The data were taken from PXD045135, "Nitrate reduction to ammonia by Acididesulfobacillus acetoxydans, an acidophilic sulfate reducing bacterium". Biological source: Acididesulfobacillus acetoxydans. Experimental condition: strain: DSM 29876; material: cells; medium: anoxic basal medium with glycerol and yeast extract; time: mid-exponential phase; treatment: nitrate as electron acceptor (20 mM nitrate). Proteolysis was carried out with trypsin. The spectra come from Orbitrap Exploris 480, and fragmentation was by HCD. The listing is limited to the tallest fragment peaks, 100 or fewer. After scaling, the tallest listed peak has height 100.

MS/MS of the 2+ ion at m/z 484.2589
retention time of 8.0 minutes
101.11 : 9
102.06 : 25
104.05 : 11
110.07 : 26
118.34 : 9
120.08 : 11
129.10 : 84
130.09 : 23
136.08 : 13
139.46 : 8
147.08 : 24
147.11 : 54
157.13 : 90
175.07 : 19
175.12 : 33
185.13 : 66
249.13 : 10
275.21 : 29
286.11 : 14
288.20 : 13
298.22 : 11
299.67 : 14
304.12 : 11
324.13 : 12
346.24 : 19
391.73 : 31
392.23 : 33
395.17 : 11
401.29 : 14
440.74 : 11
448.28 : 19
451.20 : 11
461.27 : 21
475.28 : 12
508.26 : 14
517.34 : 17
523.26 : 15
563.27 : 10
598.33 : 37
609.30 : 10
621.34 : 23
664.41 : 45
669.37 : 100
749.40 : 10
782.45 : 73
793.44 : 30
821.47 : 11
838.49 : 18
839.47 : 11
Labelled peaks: 101.11 [Imm-K] | 102.06 [Imm-E] | 120.08 [Imm-F] | 129.10 [y1-H2O] | 130.09 [y1-NH3] | 147.08 [a2] | 147.11 [y1] | 175.07 [b2] | 275.21 [y2] | 286.11 [b3-H2O] | 304.12 [b3] | 440.74 [y7²⁺] | 517.34 [y4] | 664.41 [y5]
Ranking:
1. SSEFLEKK [0.99]
PTMs: none
Calculated monoisotopic mass: 966.5022 Da
Intensity explained: 31%
Source protein: Nitrate reductase (DEACI_1358, A0A8S0Y2E4)
Organism: Acididesulfobacillus acetoxydans
Residues the ladder does not order: L5-E6